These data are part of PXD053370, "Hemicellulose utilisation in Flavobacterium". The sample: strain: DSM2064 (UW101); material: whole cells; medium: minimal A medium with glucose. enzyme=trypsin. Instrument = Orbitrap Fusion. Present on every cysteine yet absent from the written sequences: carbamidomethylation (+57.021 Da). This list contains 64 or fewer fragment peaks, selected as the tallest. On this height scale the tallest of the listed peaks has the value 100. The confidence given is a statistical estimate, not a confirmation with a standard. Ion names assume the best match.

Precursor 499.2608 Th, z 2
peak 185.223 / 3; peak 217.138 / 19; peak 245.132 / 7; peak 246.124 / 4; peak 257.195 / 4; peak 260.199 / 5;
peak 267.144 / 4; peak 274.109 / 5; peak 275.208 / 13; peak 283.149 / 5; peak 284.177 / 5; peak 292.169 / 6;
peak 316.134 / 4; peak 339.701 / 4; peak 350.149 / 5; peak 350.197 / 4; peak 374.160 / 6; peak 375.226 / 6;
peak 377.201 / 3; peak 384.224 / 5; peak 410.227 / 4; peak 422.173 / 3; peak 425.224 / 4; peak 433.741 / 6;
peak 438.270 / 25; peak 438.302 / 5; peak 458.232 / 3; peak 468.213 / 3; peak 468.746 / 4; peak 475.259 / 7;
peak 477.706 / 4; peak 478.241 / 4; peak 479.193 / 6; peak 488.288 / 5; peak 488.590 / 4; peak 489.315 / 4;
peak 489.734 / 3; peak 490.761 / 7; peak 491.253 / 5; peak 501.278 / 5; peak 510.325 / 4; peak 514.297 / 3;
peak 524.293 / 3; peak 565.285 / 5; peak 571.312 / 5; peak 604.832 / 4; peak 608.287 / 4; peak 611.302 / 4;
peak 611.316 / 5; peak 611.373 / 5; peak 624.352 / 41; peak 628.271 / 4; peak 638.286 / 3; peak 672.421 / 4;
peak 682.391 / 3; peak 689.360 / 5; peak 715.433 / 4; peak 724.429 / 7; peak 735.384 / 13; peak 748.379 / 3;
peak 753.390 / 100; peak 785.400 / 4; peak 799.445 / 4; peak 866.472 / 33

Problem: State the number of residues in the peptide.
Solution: The peptide is 7 residues long.

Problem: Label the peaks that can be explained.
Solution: 275.208 is y2+ +KK | 438.270 is y3+ +Y | 624.352 is y4+ +W | 753.390 is y5+ +E | 377.201 is y5++ | 866.472 is y6+ +I | 433.741 is y6++ | 245.132 is b2+ +MI | 257.195 is y2-H2O+ | 735.384 is y5-H2O+ | 425.224 is y6-NH3++ | 217.138 is a2+ | 350.149 is int WY | 478.241 is int WYK | 479.193 is int EWY

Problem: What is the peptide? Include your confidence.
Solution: MIEWYKK
Confidence: 0.99

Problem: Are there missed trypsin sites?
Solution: n = 1; after K6.

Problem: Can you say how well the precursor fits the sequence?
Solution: Calculation gives m/z 499.2624, hence an error of -3.2 ppm.

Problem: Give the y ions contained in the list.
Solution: y2, y3, y4, y5 and y6.